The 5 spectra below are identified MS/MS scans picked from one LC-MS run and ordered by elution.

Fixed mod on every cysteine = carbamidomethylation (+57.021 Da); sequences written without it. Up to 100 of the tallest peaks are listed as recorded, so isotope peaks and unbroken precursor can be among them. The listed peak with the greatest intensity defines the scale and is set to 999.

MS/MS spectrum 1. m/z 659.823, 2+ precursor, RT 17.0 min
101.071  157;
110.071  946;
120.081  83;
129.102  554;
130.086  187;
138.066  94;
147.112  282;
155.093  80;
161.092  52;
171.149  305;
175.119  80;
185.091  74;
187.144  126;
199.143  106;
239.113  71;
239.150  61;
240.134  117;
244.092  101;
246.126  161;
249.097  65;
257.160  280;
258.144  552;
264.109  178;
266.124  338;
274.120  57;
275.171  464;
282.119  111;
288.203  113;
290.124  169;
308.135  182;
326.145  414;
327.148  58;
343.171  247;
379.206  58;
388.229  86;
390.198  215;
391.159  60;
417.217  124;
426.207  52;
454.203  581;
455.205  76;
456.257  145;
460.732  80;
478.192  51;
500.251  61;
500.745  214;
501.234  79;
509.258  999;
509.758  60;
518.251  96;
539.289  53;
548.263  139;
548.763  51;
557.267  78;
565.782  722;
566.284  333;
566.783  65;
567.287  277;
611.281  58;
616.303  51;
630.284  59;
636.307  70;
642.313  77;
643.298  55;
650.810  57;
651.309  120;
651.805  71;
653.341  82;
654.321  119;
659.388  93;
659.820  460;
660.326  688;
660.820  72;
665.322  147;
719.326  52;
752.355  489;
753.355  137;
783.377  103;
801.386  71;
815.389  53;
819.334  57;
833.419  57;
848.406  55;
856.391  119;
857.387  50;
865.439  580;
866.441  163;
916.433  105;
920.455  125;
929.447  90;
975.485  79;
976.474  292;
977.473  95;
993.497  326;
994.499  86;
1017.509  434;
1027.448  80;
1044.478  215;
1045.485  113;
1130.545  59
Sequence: STHQLSFQDQK
ID confidence: very strong
Molecular formula: C56H87N17O20
Bonds covered: 10 of 10
Residues the ladder does not order: none
Fragment ions:
101.071 → imm(Q)
110.071 → imm(H)
120.081 → imm(F)
129.102 → y1-H2O
130.086 → y1-NH3
147.112 → y1
161.092 → a2
239.113 → internal-TH
244.092 → internal-QD
257.160 → y2-H2O
258.144 → y2-NH3
266.124 → internal-HQ
275.171 → y2
308.135 → b3-H2O
326.145 → b3
327.148 → b3 isotope
379.206 → internal-HQL
390.198 → y3
391.159 → internal-FQD
426.207 → a4
454.203 → b4
455.205 → b4 isotope
478.192 → internal-SFQD
501.234 → y4-NH3
518.251 → y4
557.267 → y9-NH3++
565.782 → y9++
566.284 → y9++ isotope
566.783 → y9++ 2nd isotope
616.303 → y10++
636.307 → b6-H2O
650.810 → prec-H2O++
651.309 → prec-NH3++
651.805 → prec-NH3++ isotope
654.321 → b6
659.820 → prec++
660.326 → prec++ isotope
665.322 → y5
752.355 → y6
753.355 → y6 isotope
783.377 → b7-H2O
801.386 → b7
848.406 → y7-NH3
865.439 → y7
866.441 → y7 isotope
929.447 → b8
975.485 → y8-H2O
976.474 → y8-NH3
977.473 → y8-NH3 isotope
993.497 → y8
994.499 → y8 isotope
1027.448 → b9-NH3
1044.478 → b9
1045.485 → b9 isotope

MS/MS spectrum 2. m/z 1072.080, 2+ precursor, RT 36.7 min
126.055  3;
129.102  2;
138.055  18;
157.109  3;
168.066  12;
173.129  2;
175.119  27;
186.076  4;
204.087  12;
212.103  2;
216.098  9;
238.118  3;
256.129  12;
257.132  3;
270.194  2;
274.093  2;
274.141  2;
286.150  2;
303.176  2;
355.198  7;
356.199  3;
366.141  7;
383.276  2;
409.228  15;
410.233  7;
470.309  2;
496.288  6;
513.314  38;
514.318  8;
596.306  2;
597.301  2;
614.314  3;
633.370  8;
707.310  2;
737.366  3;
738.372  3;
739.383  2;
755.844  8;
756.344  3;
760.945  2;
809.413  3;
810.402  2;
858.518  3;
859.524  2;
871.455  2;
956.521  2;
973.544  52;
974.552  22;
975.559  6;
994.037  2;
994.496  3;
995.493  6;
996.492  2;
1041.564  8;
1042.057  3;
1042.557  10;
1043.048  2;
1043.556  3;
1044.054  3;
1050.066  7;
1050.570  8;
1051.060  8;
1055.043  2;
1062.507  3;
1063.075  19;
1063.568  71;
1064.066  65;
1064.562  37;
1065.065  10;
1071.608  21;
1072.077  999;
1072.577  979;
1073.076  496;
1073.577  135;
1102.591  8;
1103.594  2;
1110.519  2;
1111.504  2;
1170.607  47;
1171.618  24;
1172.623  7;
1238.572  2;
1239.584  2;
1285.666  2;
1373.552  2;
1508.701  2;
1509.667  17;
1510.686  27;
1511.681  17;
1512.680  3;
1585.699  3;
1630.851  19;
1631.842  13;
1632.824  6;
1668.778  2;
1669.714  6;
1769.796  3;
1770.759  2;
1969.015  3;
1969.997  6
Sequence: RILSYPKDEAVQTEPIQR
ID confidence: very strong
Molecular formula: C94H155N27O30
Bonds covered: 12 of 17
Residues the ladder does not order: P6-K7, A10-V11, Q12-E14, P15-I16
Fragment ions:
157.109 → y1-H2O
175.119 → y1
270.194 → b2
286.150 → y2-NH3
303.176 → y2
383.276 → b3
470.309 → b4
496.288 → y4-NH3
513.314 → y4
514.318 → y4 isotope
633.370 → b5
858.518 → b7
859.524 → b7 isotope
871.455 → y7
956.521 → b8-NH3
973.544 → b8
974.552 → b8 isotope
975.559 → b8 2nd isotope
994.037 → y17++
1041.564 → y9
1063.075 → prec-H2O++
1063.568 → prec-NH3++
1064.066 → prec-NH3++ isotope
1064.562 → prec-NH3++ 2nd isotope
1065.065 → prec-NH3++ 3rd isotope
1072.077 → prec++
1072.577 → prec++ isotope
1073.076 → prec++ 2nd isotope
1073.577 → prec++ 3rd isotope
1102.591 → b9
1103.594 → b9 isotope
1170.607 → y10
1171.618 → y10 isotope
1172.623 → y10 2nd isotope
1630.851 → b14
1631.842 → b14 isotope
1969.015 → b17
1969.997 → y17-NH3

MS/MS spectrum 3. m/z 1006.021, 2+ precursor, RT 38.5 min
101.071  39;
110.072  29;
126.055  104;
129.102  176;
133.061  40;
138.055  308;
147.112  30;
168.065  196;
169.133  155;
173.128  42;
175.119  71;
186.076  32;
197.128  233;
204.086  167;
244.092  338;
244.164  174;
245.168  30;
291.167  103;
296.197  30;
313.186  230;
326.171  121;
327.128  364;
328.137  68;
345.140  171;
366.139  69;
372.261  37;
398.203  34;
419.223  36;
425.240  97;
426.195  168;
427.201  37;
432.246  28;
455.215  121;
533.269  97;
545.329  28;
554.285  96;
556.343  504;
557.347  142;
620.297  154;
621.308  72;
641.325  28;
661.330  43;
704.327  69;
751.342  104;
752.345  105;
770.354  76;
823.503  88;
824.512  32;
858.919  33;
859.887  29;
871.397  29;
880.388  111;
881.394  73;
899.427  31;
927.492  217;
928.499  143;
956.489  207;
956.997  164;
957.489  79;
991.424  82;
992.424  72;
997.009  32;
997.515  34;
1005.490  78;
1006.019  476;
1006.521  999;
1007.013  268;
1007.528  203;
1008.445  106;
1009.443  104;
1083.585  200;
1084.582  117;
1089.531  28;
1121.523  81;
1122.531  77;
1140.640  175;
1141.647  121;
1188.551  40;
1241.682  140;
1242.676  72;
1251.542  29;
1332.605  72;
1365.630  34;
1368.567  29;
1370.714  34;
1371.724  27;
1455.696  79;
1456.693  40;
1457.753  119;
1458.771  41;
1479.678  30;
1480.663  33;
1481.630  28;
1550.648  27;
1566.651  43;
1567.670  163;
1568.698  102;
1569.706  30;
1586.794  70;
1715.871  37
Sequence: VPVEESETGPYGPIPSKPK
ID confidence: very strong
Molecular formula: C91H143N21O30
Bonds covered: 13 of 18
Residues the ladder does not order: G9-Y11, G12-I14, P15-S16
Fragment ions:
129.102 → y1-H2O
147.112 → y1
169.133 → a2
197.128 → b2
244.164 → y2
245.168 → y2 isotope
296.197 → b3
313.186 → internal-PSK
326.171 → internal-PVE
372.261 → y3
425.240 → b4
455.215 → internal-PVEE
554.285 → b5
556.343 → y5
557.347 → y5 isotope
641.325 → b6
752.345 → b7-H2O
770.354 → b7
823.503 → y8
824.512 → y8 isotope
871.397 → b8
956.489 → y18++
956.997 → y18++ isotope
997.009 → prec-H2O++
997.515 → prec-H2O++ isotope
1006.019 → prec++
1006.521 → prec++ isotope
1140.640 → y11
1141.647 → y11 isotope
1188.551 → b11
1241.682 → y12
1242.676 → y12 isotope
1370.714 → y13
1371.724 → y13 isotope
1455.696 → b14
1456.693 → b14 isotope
1457.753 → y14
1586.794 → y15
1715.871 → y16

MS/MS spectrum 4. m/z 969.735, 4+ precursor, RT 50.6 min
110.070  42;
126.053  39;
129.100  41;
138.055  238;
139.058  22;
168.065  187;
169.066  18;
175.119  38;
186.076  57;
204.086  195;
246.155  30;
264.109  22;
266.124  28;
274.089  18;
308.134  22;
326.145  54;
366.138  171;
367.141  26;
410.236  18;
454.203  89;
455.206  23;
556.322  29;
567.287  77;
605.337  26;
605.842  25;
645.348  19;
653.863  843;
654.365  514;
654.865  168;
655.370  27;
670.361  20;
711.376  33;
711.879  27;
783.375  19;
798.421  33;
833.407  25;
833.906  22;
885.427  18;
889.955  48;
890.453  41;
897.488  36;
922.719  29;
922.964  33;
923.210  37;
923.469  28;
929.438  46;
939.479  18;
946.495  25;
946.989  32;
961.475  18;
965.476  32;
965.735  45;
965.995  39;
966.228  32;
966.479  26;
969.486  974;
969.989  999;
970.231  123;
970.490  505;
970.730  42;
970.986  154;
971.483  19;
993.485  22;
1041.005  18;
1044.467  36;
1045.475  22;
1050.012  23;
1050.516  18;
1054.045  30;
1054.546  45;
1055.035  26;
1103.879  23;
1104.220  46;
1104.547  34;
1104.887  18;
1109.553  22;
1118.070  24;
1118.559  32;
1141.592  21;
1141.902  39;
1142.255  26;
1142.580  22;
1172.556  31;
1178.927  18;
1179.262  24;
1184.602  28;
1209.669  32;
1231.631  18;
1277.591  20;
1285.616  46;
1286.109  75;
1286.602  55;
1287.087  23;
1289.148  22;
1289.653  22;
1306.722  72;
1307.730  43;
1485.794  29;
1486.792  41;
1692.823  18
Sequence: STHQLSFQDQKNNLQSQILEDDPPSKVQNPQGVR
ID confidence: very strong
Molecular formula: C164H263N51O58
Bonds covered: 20 of 33
Residues the ladder does not order: S1-T2, S6-Q8, Q10-N12, N13-L14, S16-Q17, E20-D21, P24-K26, P30-V33
Fragment ions:
110.070 → imm(H)
175.119 → y1
266.124 → internal-HQ
308.134 → b3-H2O
326.145 → b3
410.236 → internal-PPSK
454.203 → b4
455.206 → b4 isotope
556.322 → y5
567.287 → b5
605.337 → y11++
605.842 → y11++ isotope
645.348 → y12-NH3++
653.863 → y12++
654.365 → y12++ isotope
654.865 → y12++ 2nd isotope
655.370 → y12++ 3rd isotope
670.361 → y6
711.376 → y13++
711.879 → y13++ isotope
783.375 → b7-H2O
798.421 → y7
833.407 → y15++
833.906 → y15++ isotope
885.427 → b15++
889.955 → y16++
890.453 → y16++ isotope
897.488 → y8
922.719 → y32++++
922.964 → y32++++ isotope
923.210 → y32++++ 2nd isotope
923.469 → y32++++ 3rd isotope
929.438 → b8
946.495 → y17++
946.989 → y17++ isotope
965.476 → prec-NH3++++
965.735 → prec-NH3++++ isotope
1041.005 → b18-NH3++
1044.467 → b9
1045.475 → b9 isotope
1054.045 → y19++
1054.546 → y19++ isotope
1103.879 → y29+++
1104.220 → y29+++ isotope
1104.547 → y29+++ 2nd isotope
1104.887 → y29+++ 3rd isotope
1109.553 → y20-NH3++
1118.070 → y20++
1141.592 → y30+++
1209.669 → y11
1231.631 → y22++
1285.616 → b22++
1286.109 → b22++ isotope
1286.602 → b22++ 2nd isotope
1306.722 → y12
1307.730 → y12 isotope

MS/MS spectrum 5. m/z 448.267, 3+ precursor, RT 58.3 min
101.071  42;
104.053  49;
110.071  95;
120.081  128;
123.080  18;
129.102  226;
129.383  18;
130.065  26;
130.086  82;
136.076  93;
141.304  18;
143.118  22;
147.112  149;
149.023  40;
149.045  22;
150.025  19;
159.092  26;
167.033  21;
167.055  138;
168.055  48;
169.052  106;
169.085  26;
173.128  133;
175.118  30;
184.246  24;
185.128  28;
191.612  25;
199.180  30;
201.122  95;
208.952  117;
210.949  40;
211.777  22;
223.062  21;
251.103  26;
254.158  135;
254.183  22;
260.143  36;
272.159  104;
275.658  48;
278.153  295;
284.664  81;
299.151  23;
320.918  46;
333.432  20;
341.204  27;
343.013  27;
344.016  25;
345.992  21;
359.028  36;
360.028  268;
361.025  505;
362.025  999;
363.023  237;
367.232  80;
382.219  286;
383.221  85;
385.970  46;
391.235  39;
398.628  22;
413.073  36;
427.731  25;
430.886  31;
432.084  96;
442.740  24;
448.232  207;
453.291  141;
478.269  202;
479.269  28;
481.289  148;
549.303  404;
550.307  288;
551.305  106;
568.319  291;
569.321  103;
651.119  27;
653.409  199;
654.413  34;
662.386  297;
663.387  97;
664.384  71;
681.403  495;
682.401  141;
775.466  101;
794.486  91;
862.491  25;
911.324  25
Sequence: RPQVSLLASIMK
ID confidence: very strong
Molecular formula: C59H107N17O16S
Bonds covered: 10 of 11
Residues the ladder does not order: R1-P2
Fragment ions:
101.071 → imm(Q)
104.053 → imm(M)
129.102 → y1-H2O
130.086 → y1-NH3
147.112 → y1
173.128 → internal-SL-CO
185.128 → internal-LA
191.612 → b3++
201.122 → internal-SL
254.158 → b2
260.143 → y2-H2O
272.159 → internal-LAS
275.658 → b5-H2O++
278.153 → y2
284.664 → b5++
341.204 → b6++
382.219 → b3
383.221 → b3 isotope
391.235 → y3
453.291 → a4
478.269 → y4
479.269 → y4 isotope
481.289 → b4
549.303 → y5
550.307 → y5 isotope
551.305 → y5 2nd isotope
568.319 → b5
569.321 → b5 isotope
653.409 → a6
654.413 → a6 isotope
662.386 → y6
663.387 → y6 isotope
664.384 → y6 2nd isotope
681.403 → b6
682.401 → b6 isotope
775.466 → y7
794.486 → b7
862.491 → y8

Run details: Species sampled: Homo sapiens. Experimental condition: material: ejaculated spermatozoa. How were the ions fragmented? By HCD.